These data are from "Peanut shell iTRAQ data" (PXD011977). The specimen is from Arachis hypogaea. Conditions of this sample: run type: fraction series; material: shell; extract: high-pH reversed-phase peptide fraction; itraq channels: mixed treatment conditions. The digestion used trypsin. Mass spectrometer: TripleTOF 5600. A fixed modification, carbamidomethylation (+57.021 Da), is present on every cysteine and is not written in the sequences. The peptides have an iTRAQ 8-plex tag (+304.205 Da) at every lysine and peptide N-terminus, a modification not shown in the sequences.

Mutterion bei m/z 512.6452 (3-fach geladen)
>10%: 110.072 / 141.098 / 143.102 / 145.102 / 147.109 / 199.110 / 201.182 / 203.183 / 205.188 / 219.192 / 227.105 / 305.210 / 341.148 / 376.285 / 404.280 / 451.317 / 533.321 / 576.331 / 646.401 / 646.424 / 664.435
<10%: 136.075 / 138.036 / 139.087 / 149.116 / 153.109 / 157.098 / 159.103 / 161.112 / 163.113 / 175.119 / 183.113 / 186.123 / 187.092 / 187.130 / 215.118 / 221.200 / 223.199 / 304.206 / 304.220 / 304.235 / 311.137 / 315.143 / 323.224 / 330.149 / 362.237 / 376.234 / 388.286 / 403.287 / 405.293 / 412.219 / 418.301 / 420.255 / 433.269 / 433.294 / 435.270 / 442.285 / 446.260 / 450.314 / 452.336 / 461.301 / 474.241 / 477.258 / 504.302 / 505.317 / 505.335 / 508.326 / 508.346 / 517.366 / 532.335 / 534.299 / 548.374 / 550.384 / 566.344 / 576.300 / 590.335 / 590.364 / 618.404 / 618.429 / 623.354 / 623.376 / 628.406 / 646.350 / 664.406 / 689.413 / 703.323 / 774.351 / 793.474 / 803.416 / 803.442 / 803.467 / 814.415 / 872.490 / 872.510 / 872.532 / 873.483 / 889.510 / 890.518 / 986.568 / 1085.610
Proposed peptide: VELPENVK
Reliability: very high
Modified residues: only the fixed ones; Calculated monoisotopic mass: 1534.9180 Da; Explained intensity: 38%; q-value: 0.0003; Measured neutral mass: 1534.914 Da; Order not shown by the fragments: none
Annotation: 305.210 is tag ion | 376.285 is a1 | 404.280 is b1 | 451.317 is y1 | 505.335 is a2 | 533.321 is b2 | 550.384 is y2 | 618.404 is a3 | 628.406 is b3-H2O | 646.401 is b3 | 664.435 is y3 | 793.474 is y4 | 872.510 is b5 | 873.483 is y5-NH3 | 890.518 is y5 | 986.568 is y6-NH3 | 1085.610 is b7